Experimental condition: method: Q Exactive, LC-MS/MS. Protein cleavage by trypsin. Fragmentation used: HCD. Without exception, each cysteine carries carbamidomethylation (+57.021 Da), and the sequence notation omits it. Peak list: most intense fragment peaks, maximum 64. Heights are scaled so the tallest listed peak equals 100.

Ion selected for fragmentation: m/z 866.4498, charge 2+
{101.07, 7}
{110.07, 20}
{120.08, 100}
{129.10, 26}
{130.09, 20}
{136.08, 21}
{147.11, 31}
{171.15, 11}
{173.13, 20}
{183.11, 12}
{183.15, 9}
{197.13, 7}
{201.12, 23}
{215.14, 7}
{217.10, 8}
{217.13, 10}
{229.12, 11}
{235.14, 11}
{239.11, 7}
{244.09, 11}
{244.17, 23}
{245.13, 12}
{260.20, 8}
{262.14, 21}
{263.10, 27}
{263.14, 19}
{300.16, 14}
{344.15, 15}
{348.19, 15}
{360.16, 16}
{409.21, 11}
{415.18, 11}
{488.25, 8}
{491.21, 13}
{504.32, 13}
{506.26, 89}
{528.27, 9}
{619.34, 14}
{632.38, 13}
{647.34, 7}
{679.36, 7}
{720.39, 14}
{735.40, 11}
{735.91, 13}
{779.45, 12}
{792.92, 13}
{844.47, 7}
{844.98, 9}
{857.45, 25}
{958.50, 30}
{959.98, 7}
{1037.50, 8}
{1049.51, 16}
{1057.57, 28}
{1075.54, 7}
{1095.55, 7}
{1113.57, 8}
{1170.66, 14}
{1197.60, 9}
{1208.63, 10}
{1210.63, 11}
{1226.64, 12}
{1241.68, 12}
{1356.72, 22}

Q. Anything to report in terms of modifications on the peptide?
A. Yes, the peptide is modified: deamidation on N2.

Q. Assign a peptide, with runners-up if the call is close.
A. FN[+0.9840]LDALVTHTLPFDK - very strong

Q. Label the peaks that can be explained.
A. 110.07 [imm H]; 120.08 [imm F]; 129.10 [y1-H2O]; 130.09 [y1-NH3]; 147.11 [y1]; 173.13 [int. VT-CO]; 183.11 [int. VT-H2O]; 197.13 [int. TL-H2O]; 201.12 [int. VT]; 215.14 [int. TL]; 217.13 [int. PF-CO]; 229.12 [int. N[+0.9840]L]; 239.11 [int. TH]; 245.13 [int. PF]; 262.14 [y2]; 263.10 [b2]; 300.16 [int. LDA]; 344.15 [int. N[+0.9840]LD]; 348.19 [a3]; 360.16 [int. PFD]; 409.21 [y3]; 415.18 [int. N[+0.9840]LDA]; 488.25 [y4-H2O]; 491.21 [b4]; 506.26 [y4]; 619.34 [y5]; 720.39 [y6]; 735.40 [y13++]; 735.91 [y13++ M+1]; 792.92 [y14++]; 857.45 [y7]; 958.50 [y8]; 1057.57 [y9]; 1095.55 [b10-H2O]; 1113.57 [b10]; 1170.66 [y10]; 1208.63 [b11-H2O]; 1226.64 [b11]; 1241.68 [y11]; 1356.72 [y12]

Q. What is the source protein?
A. All-trans-retinol dehydrogenase [NAD(+)] ADH4 (ADH4, P08319), residues 346 to 360.

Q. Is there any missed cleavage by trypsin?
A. No missed cleavages.

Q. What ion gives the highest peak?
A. That peak, m/z 120.08, is imm F: the immonium ion of phenylalanine.